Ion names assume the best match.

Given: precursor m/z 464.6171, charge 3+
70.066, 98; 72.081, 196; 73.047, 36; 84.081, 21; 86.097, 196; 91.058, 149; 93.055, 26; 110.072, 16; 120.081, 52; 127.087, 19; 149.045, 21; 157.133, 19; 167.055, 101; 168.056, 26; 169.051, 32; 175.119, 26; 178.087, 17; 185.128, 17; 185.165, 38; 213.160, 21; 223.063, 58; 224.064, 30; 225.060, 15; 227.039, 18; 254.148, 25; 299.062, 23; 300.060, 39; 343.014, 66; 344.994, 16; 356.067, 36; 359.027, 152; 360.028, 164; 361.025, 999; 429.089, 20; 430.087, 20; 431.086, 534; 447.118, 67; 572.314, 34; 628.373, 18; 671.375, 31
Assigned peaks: no ion series assigned
Call: unidentified

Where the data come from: The sample was sourced from Pseudomonas aeruginosa BWHPSA046. Experimental condition: strain: PAO1; material: total cell lysate; extract: streptavidin enrichment of desthiobiotin-clicked proteins. Proteins were proteolysed with trypsin. Instrument = Q Exactive Plus. The software merged each recognised isotope cluster into one peak at charge 1.